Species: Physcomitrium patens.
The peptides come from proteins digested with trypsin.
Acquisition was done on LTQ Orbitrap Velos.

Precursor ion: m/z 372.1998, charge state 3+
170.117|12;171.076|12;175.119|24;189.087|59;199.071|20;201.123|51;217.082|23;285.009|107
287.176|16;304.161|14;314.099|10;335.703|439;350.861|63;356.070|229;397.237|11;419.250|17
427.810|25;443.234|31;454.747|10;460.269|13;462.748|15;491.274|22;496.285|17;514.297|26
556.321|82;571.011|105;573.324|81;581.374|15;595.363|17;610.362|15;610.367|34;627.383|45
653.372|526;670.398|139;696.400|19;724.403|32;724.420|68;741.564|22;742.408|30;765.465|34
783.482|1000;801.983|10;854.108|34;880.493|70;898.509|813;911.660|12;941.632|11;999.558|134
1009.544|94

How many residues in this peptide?
9 residues in total.

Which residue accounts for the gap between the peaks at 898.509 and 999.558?
Observed 101.049, residue mass 101.048, matched to threonine (T).

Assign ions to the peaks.
y1 +R at 175.119; y2 +E at 304.161; y4^2 +LR at 287.176; y5 +P at 670.398; y5^2 at 335.703; y6 +L at 783.482; y7 +D at 898.509; y8 +T at 999.558; b2 +DT at 217.082; y3-NH3 at 443.234; y4-NH3 at 556.321; y5-NH3 at 653.372; y6-H2O at 765.465; y7-H2O at 880.493; y8-H2O^2 at 491.274; b2-H2O at 199.071; b3-H2O at 314.099; a2 at 189.087; int PLRE at 496.285

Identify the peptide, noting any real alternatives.
1) DTDLPLRER (confidence 99%)